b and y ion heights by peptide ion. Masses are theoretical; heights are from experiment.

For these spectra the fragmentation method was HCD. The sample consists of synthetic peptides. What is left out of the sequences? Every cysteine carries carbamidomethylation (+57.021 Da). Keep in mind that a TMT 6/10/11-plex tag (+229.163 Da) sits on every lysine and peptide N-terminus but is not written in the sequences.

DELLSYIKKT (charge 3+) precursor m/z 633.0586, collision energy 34
> (599.384, 100) (y6++)
> (474.240, 59) (b2)
> (345.197, 52) (b1)
> (587.324, 47) (b3)
> (655.926, 32) (y7++)
> (700.408, 32) (b4)
> (477.323, 31) (y2)
> (712.468, 29) (y8++)
> (710.926, 28) (b8++)
> (776.989, 26) (y9++)
> (555.868, 21) (y5++)
> (417.794, 20) (y3++)
> (474.336, 20) (y4++)
> (787.440, 20) (b5)
> (950.503, 11) (b6)
> (1063.587, 9) (b7)
> (947.665, 6) (y4)
> (1197.761, 6) (y6)
> (1110.729, 4) (y5)
> (1310.845, 2) (y7)

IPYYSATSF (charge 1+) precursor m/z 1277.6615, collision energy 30
> (343.254, 100) (b1)
> (603.370, 25) (b3)
> (766.434, 23) (b4)
> (853.466, 21) (b5)
> (935.415, 18) (y8)
> (924.503, 11) (b6)
> (1025.551, 11) (b7)
> (440.307, 9) (b2)
> (675.298, 4) (y6)
> (1112.583, 4) (b8)
> (253.118, 2) (y2)
> (354.166, 2) (y3)
> (512.235, 2) (y5)

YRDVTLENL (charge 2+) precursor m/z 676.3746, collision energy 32
> (610.827, 100) (b8++)
> (553.806, 89) (b7++)
> (246.145, 21) (y2)
> (1106.604, 21) (b7)
> (489.285, 19) (b6++)
> (664.362, 17) (b3)
> (432.742, 10) (b5++)
> (977.562, 9) (b6)
> (864.478, 7) (b5)
> (132.102, 6) (y1)
> (375.187, 4) (y3)
> (382.219, 4) (b4++)
> (763.430, 4) (b4)
> (1220.647, 4) (b8)
> (393.234, 3) (b1)
> (549.335, 3) (b2)

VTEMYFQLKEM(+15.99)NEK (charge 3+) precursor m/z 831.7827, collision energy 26
> (799.954, 100) (b9++)
> (1083.055, 74) (y13++)
> (376.276, 61) (y1)
> (864.476, 61) (b10++)
> (329.239, 56) (b1)
> (1000.501, 37) (b6)
> (1059.536, 37) (b13++)
> (968.010, 28) (y11++)
> (559.329, 26) (b3)
> (853.433, 26) (b5)
> (626.852, 25) (y6++)
> (820.958, 23) (y9++)
> (1128.560, 23) (b7)
> (895.439, 22) (y5)
> (430.286, 21) (b2)
> (902.489, 21) (y10++)
> (1032.531, 21) (y12++)
> (766.397, 20) (y4)
> (690.369, 19) (b4)
> (619.361, 18) (y3)
> (747.424, 18) (y8++)
> (937.993, 18) (b11++)
> (683.394, 17) (y7++)
> (505.318, 16) (y2)
> (1241.644, 11) (b8)
> (1252.697, 5) (y6)

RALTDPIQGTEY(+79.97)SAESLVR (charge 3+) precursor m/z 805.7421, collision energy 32
> (393.737, 100) (b5++)
> (562.835, 14) (b8++)
> (786.467, 12) (b5)
> (498.806, 10) (b7++)
> (442.264, 9) (b6++)
> (1291.557, 7) (y11)
> (1629.752, 7) (y14)
> (175.119, 6) (y1)
> (474.303, 5) (y4)
> (761.415, 5) (y7)
> (591.346, 4) (b9++)
> (706.391, 4) (b11++)
> (996.604, 4) (b7)
> (1004.445, 4) (y8)
> (641.869, 3) (b10++)
> (274.187, 2) (y2)
> (336.224, 2) (b4++)
> (603.346, 2) (y5)
> (674.383, 2) (y6)
> (815.380, 2) (y14++)
> (1124.662, 2) (b8)
> (1133.487, 2) (y9)
> (387.271, 1) (y3)
> (617.771, 1) (y10++)
> (710.311, 1) (y12++)
> (827.906, 1) (b12++)
> (971.461, 1) (b15++)
> (1234.535, 1) (y10)

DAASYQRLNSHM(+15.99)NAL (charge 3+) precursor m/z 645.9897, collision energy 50
> (574.303, 100) (b4)
> (487.271, 85) (b3)
> (345.197, 84) (b1)
> (511.267, 72) (b7++)
> (624.830, 71) (b9++)
> (416.234, 59) (b2)
> (668.346, 49) (b10++)
> (737.367, 38) (b5)
> (865.425, 26) (b6)
> (567.809, 20) (b8++)
> (132.102, 12) (y1)

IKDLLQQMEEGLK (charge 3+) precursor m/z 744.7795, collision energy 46
> (408.273, 100) (b3++)
> (376.276, 27) (y1)
> (815.539, 23) (b3)
> (464.815, 21) (b4++)
> (546.381, 19) (y3)
> (585.387, 14) (b6++)
> (521.357, 12) (b5++)
> (675.424, 9) (y4)
> (343.254, 8) (b1)
> (649.416, 7) (b7++)
> (804.466, 7) (y5)
> (928.623, 7) (b4)
> (489.360, 6) (y2)
> (935.507, 5) (y6)
> (1041.707, 5) (b5)
> (350.760, 3) (b2++)
> (700.512, 3) (b2)
> (1169.766, 3) (b6)
> (1063.566, 1) (y7)

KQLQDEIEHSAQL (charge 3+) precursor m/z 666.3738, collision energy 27
> (721.916, 100) (b8++)
> (260.160, 32) (y2)
> (536.332, 32) (b5++)
> (657.395, 32) (b7++)
> (790.446, 32) (b9++)
> (600.853, 30) (b6++)
> (833.962, 22) (b10++)
> (869.480, 22) (b11++)
> (555.289, 11) (y5)
> (331.198, 8) (y3)
> (414.789, 8) (b3++)
> (478.818, 8) (b4++)
> (358.247, 5) (b2++)
> (418.230, 5) (y4)
> (294.218, 3) (b1++)
> (684.331, 3) (y6)

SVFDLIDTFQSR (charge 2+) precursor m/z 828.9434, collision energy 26
> (638.326, 100) (y5)
> (678.366, 68) (b4)
> (1019.561, 67) (b7)
> (979.521, 50) (y8)
> (416.271, 20) (b2)
> (317.202, 16) (b1)
> (904.534, 14) (b6)
> (791.450, 13) (b5)
> (1241.616, 12) (y10)
> (563.339, 10) (b3)
> (753.353, 10) (y6)
> (175.119, 9) (y1)
> (1340.684, 8) (y11)
> (866.437, 7) (y7)
> (1094.548, 7) (y9)
> (262.151, 3) (y2)
> (390.210, 3) (y3)
> (537.278, 3) (y4)
> (1267.677, 3) (b9)
> (1395.736, 3) (b10)

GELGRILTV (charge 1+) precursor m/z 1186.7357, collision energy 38
> (416.234, 100) (b2)
> (742.441, 60) (b5)
> (529.318, 53) (b3)
> (771.509, 48) (y7)
> (586.340, 31) (b4)
> (287.192, 19) (b1)
> (1069.657, 18) (b8)
> (968.609, 10) (b7)
> (658.425, 8) (y6)
> (855.525, 8) (b6)
> (601.403, 6) (y5)

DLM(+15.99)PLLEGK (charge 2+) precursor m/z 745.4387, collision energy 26
> (885.561, 100) (y6)
> (605.317, 68) (b3)
> (433.297, 50) (y2)
> (345.197, 36) (b1)
> (458.281, 29) (b2)
> (562.340, 25) (y3)
> (1057.580, 20) (b7)
> (675.424, 18) (y4)
> (928.538, 12) (b6)
> (815.453, 11) (b5)
> (1032.596, 11) (y7)
> (1145.680, 11) (y8)
> (376.276, 10) (y1)
> (1114.602, 6) (b8)
> (788.508, 4) (y5)
> (443.284, 3) (y6++)
> (702.369, 2) (b4)

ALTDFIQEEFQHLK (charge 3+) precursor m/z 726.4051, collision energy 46
> (630.366, 100) (b4)
> (777.434, 45) (b5)
> (376.276, 37) (y1)
> (489.360, 33) (y2)
> (301.207, 16) (b1)
> (414.291, 12) (b2)
> (626.419, 12) (y3)
> (890.518, 12) (b6)
> (515.339, 7) (b3)
> (1018.577, 4) (b7)
> (313.713, 3) (y3++)
> (1147.620, 2) (b8)
> (754.477, 1) (y4)
> (901.546, 1) (y5)
> (1276.662, 1) (b9)

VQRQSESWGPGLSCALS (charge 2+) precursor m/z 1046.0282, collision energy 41
> (721.373, 100) (b11++)
> (644.336, 77) (b9++)
> (821.431, 49) (b13++)
> (1287.664, 41) (b9)
> (329.239, 40) (b1)
> (615.825, 39) (b8++)
> (777.915, 31) (b12++)
> (957.531, 27) (b6)
> (1044.564, 27) (b7)
> (613.398, 24) (b3)
> (457.297, 23) (b2)
> (219.134, 15) (y2)